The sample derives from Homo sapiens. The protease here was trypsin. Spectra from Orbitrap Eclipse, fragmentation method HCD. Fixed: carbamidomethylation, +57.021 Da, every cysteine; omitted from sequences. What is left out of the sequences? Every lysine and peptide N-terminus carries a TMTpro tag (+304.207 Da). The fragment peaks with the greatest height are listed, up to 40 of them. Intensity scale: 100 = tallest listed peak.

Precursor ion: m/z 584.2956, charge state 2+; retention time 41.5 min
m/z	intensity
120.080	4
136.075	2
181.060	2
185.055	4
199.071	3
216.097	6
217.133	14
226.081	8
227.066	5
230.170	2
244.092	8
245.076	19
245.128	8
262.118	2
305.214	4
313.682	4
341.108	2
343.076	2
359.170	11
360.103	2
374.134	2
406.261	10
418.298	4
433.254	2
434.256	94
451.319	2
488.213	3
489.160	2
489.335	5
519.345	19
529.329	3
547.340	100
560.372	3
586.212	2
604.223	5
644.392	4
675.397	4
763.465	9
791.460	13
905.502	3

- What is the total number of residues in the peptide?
  Residues: 7.

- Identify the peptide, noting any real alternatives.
  EIPFNED
Match confidence: 0.95
Also possible: none close

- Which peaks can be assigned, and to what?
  {"120.080": "Imm-F", "216.097": "internal NE-CO", "217.133": "internal PF-CO", "226.081": "internal NE-H2O", "244.092": "internal NE", "245.076": "y2-H2O+", "245.128": "internal PF", "262.118": "internal FN", "305.214": "whole tag", "359.170": "internal PFN", "360.103": "y3-NH3+", "406.261": "a1+", "434.256": "b1+", "488.213": "internal PFNE", "519.345": "a2+", "529.329": "b2-H2O+", "547.340": "b2+", "604.223": "y5-NH3+", "644.392": "b3+", "763.465": "a4+", "791.460": "b4+", "905.502": "b5+"}

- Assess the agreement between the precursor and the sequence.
  Error -1.2 ppm vs. calculated m/z 584.2963.